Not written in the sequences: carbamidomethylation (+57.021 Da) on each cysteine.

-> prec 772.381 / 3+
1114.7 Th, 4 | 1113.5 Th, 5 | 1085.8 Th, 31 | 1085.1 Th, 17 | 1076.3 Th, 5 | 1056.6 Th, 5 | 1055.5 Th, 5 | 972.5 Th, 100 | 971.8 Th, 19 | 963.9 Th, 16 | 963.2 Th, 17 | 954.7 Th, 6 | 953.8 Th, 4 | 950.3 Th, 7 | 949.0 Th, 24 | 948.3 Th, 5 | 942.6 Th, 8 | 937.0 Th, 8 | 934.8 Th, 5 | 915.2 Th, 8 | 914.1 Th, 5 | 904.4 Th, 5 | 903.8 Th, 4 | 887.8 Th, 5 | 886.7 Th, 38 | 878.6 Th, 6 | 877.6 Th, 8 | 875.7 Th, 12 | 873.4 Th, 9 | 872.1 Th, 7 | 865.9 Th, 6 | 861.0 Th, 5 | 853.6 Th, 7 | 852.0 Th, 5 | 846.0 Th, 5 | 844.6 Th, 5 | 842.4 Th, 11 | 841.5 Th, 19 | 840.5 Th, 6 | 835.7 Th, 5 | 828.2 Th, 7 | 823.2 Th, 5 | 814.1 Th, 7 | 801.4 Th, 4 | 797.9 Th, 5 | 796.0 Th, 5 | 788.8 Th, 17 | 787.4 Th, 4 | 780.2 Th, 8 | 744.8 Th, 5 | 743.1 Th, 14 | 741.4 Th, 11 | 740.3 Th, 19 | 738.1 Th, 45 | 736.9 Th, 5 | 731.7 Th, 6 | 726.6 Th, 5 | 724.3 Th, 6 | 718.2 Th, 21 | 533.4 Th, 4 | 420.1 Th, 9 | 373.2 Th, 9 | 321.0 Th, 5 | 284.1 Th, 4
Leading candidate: [Acetyl]-DYVLKYKDYLMTPVGNPEGA, good, 85%
Mods: acetylation on the N-terminus
Calculated mass: 2314.1191 Da
Bond coverage: 11 of 19
Protein: Fructose-bisphosphate aldolase (fba1, P36580)
Taxon: Schizosaccharomyces pombe
Order taken from the database: D1-Y2, K5-L10, P13-V14, P17-E18
Identified fragments:
373.2,y4
740.3,y8
841.5,y9
972.5,y10
321.0,b2
420.1,b3
533.4,b4
738.1,b11++
788.8,b12++
886.7,b14++
915.2,b15++
971.8,b16++
1085.1,b18++
1113.5,b19++
743.1,b19+++
877.6,b14-H2O++
963.2,b16-H2O++
741.4,y8 iso1
842.4,y9 iso1

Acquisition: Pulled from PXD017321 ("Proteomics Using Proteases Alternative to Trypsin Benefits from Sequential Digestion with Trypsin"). In terms of species, the sample is from Schizosaccharomyces pombe OY26. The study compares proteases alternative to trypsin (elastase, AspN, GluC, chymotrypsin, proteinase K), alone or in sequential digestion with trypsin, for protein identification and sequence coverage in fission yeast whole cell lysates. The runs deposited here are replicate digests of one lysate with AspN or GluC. Proteins were subjected to digestion with Asp-N. Which instrument and fragmentation? LTQ Orbitrap Elite and CID. Fragment m/z values are accurate only to about 0.5.